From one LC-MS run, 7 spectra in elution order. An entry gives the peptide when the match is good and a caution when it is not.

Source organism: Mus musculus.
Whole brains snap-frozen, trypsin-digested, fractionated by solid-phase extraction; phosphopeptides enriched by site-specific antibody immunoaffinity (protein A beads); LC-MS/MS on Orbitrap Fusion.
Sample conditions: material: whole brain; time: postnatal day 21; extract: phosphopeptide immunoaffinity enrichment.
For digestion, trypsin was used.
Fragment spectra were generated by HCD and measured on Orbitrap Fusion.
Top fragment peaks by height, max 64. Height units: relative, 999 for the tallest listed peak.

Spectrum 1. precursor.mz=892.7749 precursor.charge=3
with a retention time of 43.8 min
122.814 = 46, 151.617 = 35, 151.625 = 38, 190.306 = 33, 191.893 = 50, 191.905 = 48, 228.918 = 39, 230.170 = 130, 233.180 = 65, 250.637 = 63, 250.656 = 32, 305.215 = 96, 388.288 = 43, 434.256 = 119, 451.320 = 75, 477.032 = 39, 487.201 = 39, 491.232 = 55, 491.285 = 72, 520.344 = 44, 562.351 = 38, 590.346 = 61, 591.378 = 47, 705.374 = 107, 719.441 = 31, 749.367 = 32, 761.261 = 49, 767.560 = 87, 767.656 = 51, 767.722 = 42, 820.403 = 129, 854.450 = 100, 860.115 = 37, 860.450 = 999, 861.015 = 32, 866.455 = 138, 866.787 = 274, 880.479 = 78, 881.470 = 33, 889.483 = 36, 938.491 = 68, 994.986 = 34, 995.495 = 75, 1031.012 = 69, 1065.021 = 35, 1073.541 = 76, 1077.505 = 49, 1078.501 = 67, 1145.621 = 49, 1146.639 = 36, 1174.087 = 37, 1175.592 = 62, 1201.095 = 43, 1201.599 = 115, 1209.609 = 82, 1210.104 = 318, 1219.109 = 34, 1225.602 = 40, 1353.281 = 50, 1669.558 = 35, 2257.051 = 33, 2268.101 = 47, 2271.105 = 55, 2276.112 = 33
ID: [TMTpro]-EGVDDQESLRPSNQQAS[Phospho]K[TMTpro]
Confidence: 0.98
Chemical formula: C95[13C]14H181N28[15N]4O43P; Theoretical neutral mass: 2675.3049 Da
Matched peaks:
m/z 820.403: b5
m/z 434.256: b1
m/z 705.374: b4
m/z 305.215: tag ion
m/z 451.320: y1
m/z 491.285: b2
m/z 590.346: b3
m/z 1077.505: b7
m/z 1145.621: y8-H3PO4
m/z 591.378: y3-H3PO4
m/z 520.344: y2-H3PO4
m/z 1225.602: y8-H2O
m/z 562.351: a3
m/z 860.115: precursor-H3PO4 3+
m/z 719.441: y4-H3PO4

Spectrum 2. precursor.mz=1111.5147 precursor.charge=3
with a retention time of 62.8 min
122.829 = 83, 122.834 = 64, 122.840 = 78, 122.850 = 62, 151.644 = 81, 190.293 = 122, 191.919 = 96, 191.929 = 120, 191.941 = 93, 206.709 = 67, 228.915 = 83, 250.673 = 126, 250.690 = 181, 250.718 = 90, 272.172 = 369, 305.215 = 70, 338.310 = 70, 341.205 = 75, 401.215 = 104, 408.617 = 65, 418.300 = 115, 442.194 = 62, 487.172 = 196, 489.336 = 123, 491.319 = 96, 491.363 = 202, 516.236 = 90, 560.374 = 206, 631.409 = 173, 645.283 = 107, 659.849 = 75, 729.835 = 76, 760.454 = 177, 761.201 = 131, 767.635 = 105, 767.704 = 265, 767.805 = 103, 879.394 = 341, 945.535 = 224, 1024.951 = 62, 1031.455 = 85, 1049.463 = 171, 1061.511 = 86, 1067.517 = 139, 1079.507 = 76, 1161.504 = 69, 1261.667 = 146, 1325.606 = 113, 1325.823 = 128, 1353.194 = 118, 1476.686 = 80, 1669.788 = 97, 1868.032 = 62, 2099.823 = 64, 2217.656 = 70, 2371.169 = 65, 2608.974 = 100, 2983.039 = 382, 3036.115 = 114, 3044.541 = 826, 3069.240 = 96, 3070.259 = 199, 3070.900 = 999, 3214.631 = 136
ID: [TMTpro]-LAAAQGQTSQGPTQDGGALETS[Phospho]PHEDEPR
Confidence: 0.80
Also possible: [TMTpro]-LAAAQGQTSQGPTQDGGALET[Phospho]SPHEDEPR (prob. 0.05)
Matched peaks for the leading candidate:
m/z 272.172: y2
m/z 879.394: y7
m/z 560.374: b3
m/z 631.409: b4
m/z 1049.463: y9-H3PO4
m/z 489.336: b2
m/z 418.300: b1
m/z 645.283: y5
m/z 401.215: y3
m/z 516.236: y4
m/z 1476.686: y14-H3PO4
m/z 305.215: tag ion

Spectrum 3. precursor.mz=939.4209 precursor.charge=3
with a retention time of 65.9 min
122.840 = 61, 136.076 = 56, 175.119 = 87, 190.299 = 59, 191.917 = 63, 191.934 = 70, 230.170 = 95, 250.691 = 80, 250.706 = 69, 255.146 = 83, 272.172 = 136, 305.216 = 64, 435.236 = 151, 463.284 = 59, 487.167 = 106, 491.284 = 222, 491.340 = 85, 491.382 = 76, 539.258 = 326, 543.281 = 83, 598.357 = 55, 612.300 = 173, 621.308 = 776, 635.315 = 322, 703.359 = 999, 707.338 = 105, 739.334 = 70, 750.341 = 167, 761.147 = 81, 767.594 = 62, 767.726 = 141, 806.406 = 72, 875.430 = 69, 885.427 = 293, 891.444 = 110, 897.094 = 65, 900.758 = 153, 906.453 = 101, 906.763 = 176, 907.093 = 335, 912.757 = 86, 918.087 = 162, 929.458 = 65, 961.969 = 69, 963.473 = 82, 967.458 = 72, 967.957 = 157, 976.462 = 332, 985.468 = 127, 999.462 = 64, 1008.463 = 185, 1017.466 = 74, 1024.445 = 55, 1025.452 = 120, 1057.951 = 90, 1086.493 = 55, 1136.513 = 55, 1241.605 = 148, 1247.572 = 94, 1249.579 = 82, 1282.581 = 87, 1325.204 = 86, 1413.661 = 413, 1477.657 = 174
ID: [TMTpro]-GEPDPERSS[Phospho]PPM[Oxidation]LSADDAEYPR
Confidence: 0.95
Also possible: [TMTpro]-GEPDPERS[Phospho]SPPM[Oxidation]LSADDAEYPR (prob. 0.05)
Chemical formula: C109[13C]7H180N29[15N]2O46PS; Theoretical neutral mass: 2815.2333 Da
Matched peaks for the leading candidate:
m/z 703.359: b4
m/z 621.308: b9-H3PO4 2+
m/z 1413.661: y13-CH4SO
m/z 907.093: precursor-H3PO4 3+ iso1
m/z 635.315: y5
m/z 491.284: b2
m/z 1008.463: y18-H3PO4 2+
m/z 906.763: precursor-H3PO4 3+
m/z 1477.657: y13
m/z 750.341: y6
m/z 918.087: precursor-CH4SO 3+
m/z 435.236: y3
m/z 1241.605: b9-H3PO4
m/z 272.172: y2
m/z 1025.452: b16-NH3 2+
m/z 707.338: y13-CH4SO 2+
m/z 175.119: y1
m/z 255.146: y2-NH3
m/z 543.281: b7 2+
m/z 739.334: y13 2+
m/z 929.458: b6
m/z 305.216: tag ion
m/z 463.284: a2
m/z 136.076: imm Y
m/z 1136.513: y10

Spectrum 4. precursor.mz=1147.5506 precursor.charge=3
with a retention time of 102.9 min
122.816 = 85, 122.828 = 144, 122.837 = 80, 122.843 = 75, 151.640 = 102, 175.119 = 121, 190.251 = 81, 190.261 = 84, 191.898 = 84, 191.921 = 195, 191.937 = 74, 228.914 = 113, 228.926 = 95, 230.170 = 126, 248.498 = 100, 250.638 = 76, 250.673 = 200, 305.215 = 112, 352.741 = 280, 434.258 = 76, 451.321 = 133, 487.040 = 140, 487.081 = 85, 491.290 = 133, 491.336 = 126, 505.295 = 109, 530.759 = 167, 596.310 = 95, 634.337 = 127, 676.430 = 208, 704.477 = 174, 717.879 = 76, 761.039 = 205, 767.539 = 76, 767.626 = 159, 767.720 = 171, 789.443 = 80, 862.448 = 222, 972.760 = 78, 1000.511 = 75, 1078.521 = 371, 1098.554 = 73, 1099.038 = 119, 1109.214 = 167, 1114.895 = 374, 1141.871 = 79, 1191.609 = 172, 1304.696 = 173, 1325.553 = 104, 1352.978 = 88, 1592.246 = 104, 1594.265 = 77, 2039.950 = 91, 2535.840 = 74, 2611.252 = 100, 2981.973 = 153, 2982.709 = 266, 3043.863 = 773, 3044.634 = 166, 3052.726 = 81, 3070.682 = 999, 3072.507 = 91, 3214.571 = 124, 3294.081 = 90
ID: [TMTpro]-EAELDSELIIESC[Carbamidomethyl]DASSASEES[Phospho]PK[TMTpro]R
Confidence: 0.85
Chemical formula: C127[13C]14H233N32[15N]4O58PS; Theoretical neutral mass: 3439.6199 Da
Matched peaks:
m/z 1114.895: precursor-H3PO4 3+
m/z 1078.521: b7
m/z 352.741: y3 2+
m/z 862.448: b5
m/z 704.477: y3
m/z 1304.696: b9
m/z 1191.609: b8
m/z 634.337: b3
m/z 175.119: y1
m/z 305.215: tag ion
m/z 505.295: b2
m/z 1141.871: precursor-NH3 3+
m/z 717.879: y11-H3PO4 2+
m/z 434.258: b1
m/z 1000.511: y5

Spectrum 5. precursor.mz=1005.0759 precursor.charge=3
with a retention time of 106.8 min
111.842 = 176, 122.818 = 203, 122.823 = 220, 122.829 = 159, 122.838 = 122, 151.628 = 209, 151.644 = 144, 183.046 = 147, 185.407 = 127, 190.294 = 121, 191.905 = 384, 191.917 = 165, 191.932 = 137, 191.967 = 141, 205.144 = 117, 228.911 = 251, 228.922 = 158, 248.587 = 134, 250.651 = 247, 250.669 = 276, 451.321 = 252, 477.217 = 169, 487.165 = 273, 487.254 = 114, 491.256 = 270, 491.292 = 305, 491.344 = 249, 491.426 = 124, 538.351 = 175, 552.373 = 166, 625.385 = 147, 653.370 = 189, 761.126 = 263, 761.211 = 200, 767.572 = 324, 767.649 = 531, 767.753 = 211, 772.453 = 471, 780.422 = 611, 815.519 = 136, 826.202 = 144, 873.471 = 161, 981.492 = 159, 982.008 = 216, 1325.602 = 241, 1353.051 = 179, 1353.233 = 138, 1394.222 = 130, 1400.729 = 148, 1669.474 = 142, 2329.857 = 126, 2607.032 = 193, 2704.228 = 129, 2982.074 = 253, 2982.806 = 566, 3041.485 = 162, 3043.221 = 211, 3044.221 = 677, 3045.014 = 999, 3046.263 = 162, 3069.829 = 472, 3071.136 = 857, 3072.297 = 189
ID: [Acetyl]-MDS[Phospho]DS[Phospho]GEQSEGEPGTAAGPHVFSSK[TMTpro]
Confidence: 0.85
Chemical formula: C112[13C]7H184N30[15N]2O53P2S; Theoretical neutral mass: 3012.2058 Da
Matched peaks:
m/z 780.422: y13 2+
m/z 772.453: y4
m/z 451.321: y1
m/z 538.351: y2
m/z 873.471: y15 2+
m/z 981.492: y17 2+
m/z 625.385: y3
m/z 826.202: b7-H3PO4

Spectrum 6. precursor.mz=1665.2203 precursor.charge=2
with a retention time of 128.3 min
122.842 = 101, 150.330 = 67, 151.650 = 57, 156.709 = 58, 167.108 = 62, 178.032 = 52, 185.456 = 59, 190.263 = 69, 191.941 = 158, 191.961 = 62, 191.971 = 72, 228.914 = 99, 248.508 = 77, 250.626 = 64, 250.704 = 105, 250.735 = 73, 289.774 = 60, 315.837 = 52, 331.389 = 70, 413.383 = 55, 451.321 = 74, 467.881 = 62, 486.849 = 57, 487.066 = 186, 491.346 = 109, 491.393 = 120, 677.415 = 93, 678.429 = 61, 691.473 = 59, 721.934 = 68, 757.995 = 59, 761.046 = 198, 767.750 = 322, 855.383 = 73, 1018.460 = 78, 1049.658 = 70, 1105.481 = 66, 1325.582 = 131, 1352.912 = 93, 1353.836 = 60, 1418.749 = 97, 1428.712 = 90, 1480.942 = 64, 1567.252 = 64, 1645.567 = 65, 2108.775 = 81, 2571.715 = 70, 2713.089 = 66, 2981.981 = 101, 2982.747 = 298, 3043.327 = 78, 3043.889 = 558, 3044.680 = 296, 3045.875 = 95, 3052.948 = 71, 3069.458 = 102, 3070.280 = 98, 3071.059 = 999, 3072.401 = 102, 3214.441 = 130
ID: [TMTpro]-SSC[Carbamidomethyl]SEYSPSIES[Phospho]DPEGFEIS[Phospho]PEK[TMTpro]
Confidence: 0.45
Also possible: [TMTpro]-SSC[Carbamidomethyl]SEYSPS[Phospho]IESDPEGFEIS[Phospho]PEK[TMTpro] (prob. 0.35); [TMTpro]-SSC[Carbamidomethyl]SEYS[Phospho]PSIESDPEGFEIS[Phospho]PEK[TMTpro] (prob. 0.05)
Matched peaks for the leading candidate:
m/z 1418.749: y10-H3PO4
m/z 677.415: y3
m/z 1018.460: b6
m/z 451.321: y1
m/z 855.383: b5
m/z 1105.481: b7

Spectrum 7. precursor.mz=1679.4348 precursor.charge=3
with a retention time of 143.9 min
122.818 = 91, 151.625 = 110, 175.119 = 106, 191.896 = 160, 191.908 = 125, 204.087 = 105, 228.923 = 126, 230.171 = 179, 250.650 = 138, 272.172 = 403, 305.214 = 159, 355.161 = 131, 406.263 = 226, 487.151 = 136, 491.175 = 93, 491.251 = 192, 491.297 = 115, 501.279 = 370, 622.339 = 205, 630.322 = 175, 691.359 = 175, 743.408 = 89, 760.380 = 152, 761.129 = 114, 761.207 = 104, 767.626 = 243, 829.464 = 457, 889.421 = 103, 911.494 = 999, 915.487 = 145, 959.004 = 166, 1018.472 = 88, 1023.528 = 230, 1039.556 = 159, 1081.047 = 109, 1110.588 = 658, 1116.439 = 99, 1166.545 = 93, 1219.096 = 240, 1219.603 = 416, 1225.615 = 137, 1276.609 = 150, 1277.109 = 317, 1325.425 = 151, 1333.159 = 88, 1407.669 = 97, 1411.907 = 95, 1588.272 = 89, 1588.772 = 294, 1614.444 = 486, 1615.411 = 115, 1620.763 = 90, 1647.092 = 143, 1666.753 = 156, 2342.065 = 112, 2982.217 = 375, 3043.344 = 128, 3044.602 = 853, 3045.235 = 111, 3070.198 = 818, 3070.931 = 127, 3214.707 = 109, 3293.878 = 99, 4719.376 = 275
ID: [TMTpro]-TSES[Phospho]S[Phospho]EEFLEEEPEQGVIDFEDESGDK[TMTpro]DAQPALETQPR
Confidence: 0.90
Chemical formula: C195[13C]14H323N47[15N]4O88P2; Theoretical neutral mass: 5035.2194 Da
Matched peaks:
m/z 911.494: y8
m/z 1110.588: y10
m/z 829.464: y12 2+
m/z 1219.603: y19 2+ iso1
m/z 272.172: y2
m/z 501.279: y4
m/z 1277.109: y20 2+ iso1
m/z 1588.772: y26 2+ iso1
m/z 1219.096: y19 2+
m/z 1023.528: y16 2+
m/z 406.263: b1
m/z 622.339: b3
m/z 630.322: y5
m/z 691.359: b4-H3PO4
m/z 959.004: y15 2+
m/z 1039.556: y9
m/z 305.214: tag ion
m/z 1276.609: y20 2+
m/z 915.487: y14 2+
m/z 1225.615: y11
m/z 355.161: internal PEQ
m/z 1081.047: y17 2+
m/z 175.119: y1
m/z 1116.439: b7-H3PO4
m/z 743.408: y6
m/z 1588.272: y26 2+
m/z 1333.159: y21 2+